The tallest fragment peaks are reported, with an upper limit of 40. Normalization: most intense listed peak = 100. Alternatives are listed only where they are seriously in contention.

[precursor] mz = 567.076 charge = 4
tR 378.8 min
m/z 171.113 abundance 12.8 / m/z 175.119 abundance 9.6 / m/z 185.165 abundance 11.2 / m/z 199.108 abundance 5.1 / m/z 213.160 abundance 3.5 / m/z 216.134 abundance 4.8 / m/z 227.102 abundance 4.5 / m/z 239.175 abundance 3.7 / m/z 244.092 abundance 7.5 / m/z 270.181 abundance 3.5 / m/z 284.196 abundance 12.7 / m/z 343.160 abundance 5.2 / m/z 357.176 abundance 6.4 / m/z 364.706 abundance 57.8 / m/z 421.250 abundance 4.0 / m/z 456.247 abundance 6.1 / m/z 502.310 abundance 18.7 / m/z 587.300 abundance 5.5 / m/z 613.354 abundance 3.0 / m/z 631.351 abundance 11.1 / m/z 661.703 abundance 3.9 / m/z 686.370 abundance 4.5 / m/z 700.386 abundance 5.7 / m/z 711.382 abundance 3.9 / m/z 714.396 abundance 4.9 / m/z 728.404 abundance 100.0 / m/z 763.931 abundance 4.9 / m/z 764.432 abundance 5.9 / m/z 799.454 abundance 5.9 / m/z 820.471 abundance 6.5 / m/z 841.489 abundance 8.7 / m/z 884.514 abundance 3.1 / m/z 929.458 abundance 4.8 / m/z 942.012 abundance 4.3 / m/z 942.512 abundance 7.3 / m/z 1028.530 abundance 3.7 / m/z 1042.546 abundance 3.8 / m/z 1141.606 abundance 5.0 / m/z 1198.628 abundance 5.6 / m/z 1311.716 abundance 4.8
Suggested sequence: LGLVDQLVSKEELLPEAQKR (99%)
PTMs: none; Elemental formula: C100H173N27O32; Bonds covered: 12 of 19; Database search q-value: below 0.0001; Protein: Enoyl-CoA delta isomerase 1, mitochondrial (TRIADDRAFT_60851, B3S9B9); Measured neutral mass: 2264.275 Da; Residues whose order the peaks leave open: L1-G2, D5-Q6, S9-E12, A17-K19
Annotated peaks: b2 171.11; y1 175.12; LV-CO internal 185.17; PE-CO internal 199.11; LV internal 213.16; SK internal 216.13; PE internal 227.10; DQ internal 244.09; GLV internal 270.18; b3 284.20; VDQ internal 343.16; DQL internal 357.18; y6++ 364.71; y7++ 421.25; LVDQ internal 456.25; y4 502.31; y5 631.35; y6-NH3 711.38; y12++ 714.40; y6 728.40; y13++ 763.93; y13++ isotope 764.43; y14++ 820.47; y7 841.49; y16++ 942.01; y16++ isotope 942.51; b12 1311.72

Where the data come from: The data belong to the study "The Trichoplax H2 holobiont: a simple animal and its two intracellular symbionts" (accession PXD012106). Taxonomy: Trichoplax sp. H2. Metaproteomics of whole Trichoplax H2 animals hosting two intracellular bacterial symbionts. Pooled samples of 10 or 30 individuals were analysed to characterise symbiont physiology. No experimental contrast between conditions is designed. Conditions of this sample: material: whole animals. Proteolysis was carried out with trypsin. The instrument was Q Exactive, and the fragmentation method was HCD.